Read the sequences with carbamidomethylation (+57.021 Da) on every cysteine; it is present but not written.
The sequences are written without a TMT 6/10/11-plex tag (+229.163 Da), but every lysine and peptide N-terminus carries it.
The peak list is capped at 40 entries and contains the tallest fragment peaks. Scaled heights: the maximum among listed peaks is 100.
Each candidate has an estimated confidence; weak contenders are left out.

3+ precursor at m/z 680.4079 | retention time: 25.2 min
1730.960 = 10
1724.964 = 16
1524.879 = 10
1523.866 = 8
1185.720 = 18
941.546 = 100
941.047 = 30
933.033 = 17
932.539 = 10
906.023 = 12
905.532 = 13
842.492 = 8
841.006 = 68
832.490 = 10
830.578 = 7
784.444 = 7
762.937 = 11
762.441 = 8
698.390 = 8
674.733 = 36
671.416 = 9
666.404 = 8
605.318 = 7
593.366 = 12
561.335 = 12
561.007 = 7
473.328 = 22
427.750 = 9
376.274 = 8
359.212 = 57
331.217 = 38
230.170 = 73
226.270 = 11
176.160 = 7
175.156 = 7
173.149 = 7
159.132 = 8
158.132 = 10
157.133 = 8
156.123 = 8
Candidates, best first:
  EPIERPEEKPK | 0.99
Mods: only the fixed ones | Calculated mass: 2038.2031 Da | Precursor error: -0.6 ppm | Backbone bonds with an ion: 6 of 10 | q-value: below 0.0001 | Species: Homo sapiens | Precursor neutral mass: 2038.202 Da
Assignments: {"intact tag": 230.170, "a1": 331.217, "b1": 359.212, "y1": 376.274, "b5++": 427.750, "y2": 473.328, "y10+++": 561.007, "y6++": 593.366, "b8++": 605.318, "y7++": 671.416, "precursor-NH3+++": 674.733, "b4": 698.390, "y3": 830.578, "y10++": 841.006, "y6": 1185.720}

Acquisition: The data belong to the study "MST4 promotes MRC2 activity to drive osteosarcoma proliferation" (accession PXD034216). In terms of species, the sample is from Homo sapiens. Recorded for this sample: strain: SaOS-2; material: osteosarcoma cells; tmt mix: MST4 overexpression and empty vector control, three replicates each. Proteolysis: trypsin. Acquisition details: instrument Orbitrap Fusion, fragmentation HCD.